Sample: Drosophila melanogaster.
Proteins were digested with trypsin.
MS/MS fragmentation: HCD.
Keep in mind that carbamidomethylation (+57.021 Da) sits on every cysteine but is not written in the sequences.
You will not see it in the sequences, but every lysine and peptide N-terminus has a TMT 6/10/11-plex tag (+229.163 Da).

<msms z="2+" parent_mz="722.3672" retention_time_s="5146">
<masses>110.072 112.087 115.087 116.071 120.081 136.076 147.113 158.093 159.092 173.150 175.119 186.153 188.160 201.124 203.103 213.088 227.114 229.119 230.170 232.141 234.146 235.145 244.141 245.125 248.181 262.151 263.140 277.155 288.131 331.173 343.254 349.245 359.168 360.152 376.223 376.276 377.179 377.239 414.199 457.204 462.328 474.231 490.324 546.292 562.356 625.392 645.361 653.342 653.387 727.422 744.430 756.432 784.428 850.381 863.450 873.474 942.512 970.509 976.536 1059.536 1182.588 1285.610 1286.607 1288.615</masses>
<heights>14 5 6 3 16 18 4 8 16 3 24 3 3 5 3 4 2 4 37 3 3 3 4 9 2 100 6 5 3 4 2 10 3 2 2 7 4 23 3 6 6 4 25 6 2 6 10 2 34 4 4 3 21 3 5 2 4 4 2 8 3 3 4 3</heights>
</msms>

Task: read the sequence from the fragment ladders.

From precursor m/z 722.3672 and charge 2+, the neutral mass comes to 1442.720 Da.

The y series goes from the C-terminus, and its starting value is water plus a proton (19.018):
y1 175.119: +156.101 = R
y2 262.151: +87.032 = S
y3 377.179: +115.028 = possibly D
y4 474.231: +97.052 = P
Gap between the last y ion and the whole peptide (MH+): 969.50 = a gap (residues unknown)

With a proton (1.007) as the starting point, the b ladder from the N-terminus reads:
b1 377.239: +376.232 = F with the terminal +229.16
b2 490.324: +113.085 = L/I
b3 653.387: +163.063 = Y
b4 784.428: +131.041 = M
b5 970.509: +186.081 = W
b7 1182.588: +212.079 = tentatively D + P, order unknown
MH+ minus water minus the last b ion: 243.13 = tentatively R + S, order unknown

Combined: FLYMWP<115.028>SR. These steps give only the mass of each gap. Read L as L or I.

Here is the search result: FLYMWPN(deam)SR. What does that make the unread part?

115.028 Da is N(deam), whose residues add up to 115.027.
Peptide mass: 1442.722 Da (calculated).

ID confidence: 0.99
Identified fragments:
175.119,y1
262.151,y2
377.179,y3
474.231,y4
377.239,b1
490.324,b2
653.387,b3
784.428,b4
970.509,b5
1182.588,b7
158.093,y1-NH3
244.141,y2-H2O
245.125,y2-NH3
359.168,y3-H2O
360.152,y3-NH3
457.204,y4-NH3
349.245,a1
462.328,a2
625.392,a3
756.432,a4
942.512,a5
213.088,internal-PN(deam)
277.155,internal-LY
112.087,immonium R-NH3
120.081,immonium F
136.076,immonium Y
159.092,immonium W
230.170,whole tag